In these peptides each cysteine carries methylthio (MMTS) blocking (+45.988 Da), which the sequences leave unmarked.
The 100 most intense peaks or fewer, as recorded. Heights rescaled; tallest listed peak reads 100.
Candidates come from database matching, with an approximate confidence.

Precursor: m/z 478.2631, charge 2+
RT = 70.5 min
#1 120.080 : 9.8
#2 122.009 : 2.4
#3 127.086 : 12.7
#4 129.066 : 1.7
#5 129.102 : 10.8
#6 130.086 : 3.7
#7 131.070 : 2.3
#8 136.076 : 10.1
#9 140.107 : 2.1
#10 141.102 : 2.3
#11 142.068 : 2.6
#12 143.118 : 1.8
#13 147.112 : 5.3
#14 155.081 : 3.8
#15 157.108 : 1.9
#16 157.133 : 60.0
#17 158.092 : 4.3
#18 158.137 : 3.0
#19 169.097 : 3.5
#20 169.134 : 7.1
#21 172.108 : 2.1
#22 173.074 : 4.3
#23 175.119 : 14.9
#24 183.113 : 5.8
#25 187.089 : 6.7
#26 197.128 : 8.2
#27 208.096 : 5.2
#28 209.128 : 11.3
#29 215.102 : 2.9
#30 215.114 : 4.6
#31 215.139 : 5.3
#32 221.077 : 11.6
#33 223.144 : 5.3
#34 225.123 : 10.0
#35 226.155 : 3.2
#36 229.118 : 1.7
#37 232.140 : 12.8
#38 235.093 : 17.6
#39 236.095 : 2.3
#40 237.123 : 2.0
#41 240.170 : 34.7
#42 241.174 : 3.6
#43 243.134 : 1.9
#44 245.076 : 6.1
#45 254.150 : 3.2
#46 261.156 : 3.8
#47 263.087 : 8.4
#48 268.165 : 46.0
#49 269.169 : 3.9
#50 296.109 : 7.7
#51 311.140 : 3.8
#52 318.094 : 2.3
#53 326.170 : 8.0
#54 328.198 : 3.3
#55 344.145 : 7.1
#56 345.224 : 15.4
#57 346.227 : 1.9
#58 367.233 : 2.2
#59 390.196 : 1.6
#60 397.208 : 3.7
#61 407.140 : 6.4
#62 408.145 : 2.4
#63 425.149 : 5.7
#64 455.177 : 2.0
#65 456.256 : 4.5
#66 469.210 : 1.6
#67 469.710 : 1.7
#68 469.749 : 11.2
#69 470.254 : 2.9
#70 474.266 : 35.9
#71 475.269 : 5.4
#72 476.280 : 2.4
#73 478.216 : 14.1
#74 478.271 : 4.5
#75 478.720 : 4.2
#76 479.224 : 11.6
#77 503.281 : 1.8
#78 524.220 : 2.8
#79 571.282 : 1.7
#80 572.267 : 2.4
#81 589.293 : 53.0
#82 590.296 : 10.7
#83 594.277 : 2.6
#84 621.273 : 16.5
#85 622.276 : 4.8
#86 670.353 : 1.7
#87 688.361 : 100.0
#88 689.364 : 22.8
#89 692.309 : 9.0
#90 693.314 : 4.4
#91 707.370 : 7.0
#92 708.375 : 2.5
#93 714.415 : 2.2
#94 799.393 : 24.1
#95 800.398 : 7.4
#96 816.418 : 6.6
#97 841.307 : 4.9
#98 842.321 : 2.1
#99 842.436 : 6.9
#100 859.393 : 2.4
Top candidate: (+26)-LQVDEIGR [90%]
Modifications: an acetaldehyde adduct on the N-terminus
Precursor mass error: -1.9 ppm
Bonds covered: 7 of 7
Source protein: ATP synthase subunit alpha, mitochondrial (ATPA, P26854)
Stretches of unproven order: none
Explained peaks:
| m/z | ion |
|---|---|
| 140.11 | b1 |
| 157.11 | y1-H2O |
| 158.09 | y1-NH3 |
| 175.12 | y1 |
| 215.10 | internal VD |
| 215.11 | y2-NH3 |
| 215.14 | internal EI-CO |
| 225.12 | internal EI-H2O |
| 232.14 | y2 |
| 240.17 | a2 |
| 241.17 | a2 iso1 |
| 243.13 | internal EI |
| 245.08 | internal DE |
| 268.17 | b2 |
| 269.17 | b2 iso1 |
| 328.20 | y3-NH3 |
| 344.15 | internal VDE |
| 345.22 | y3 |
| 346.23 | y3 iso1 |
| 367.23 | b3 |
| 456.26 | y4-H2O |
| 469.75 | precursor-NH3^2+ |
| 470.25 | precursor-NH3^2+ iso1 |
| 474.27 | y4 |
| 475.27 | y4 iso1 |
| 571.28 | y5-H2O |
| 572.27 | y5-NH3 |
| 589.29 | y5 |
| 590.30 | y5 iso1 |
| 594.28 | b5-NH3 |
| 670.35 | y6-H2O |
| 688.36 | y6 |
| 689.36 | y6 iso1 |
| 799.39 | y7-NH3 |
| 800.40 | y7-NH3 iso1 |
| 816.42 | y7 |

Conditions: The sample was obtained from Marchantia polymorpha. enzyme=trypsin. The instrument in this experiment was Orbitrap Exploris 480; ions were fragmented by HCD.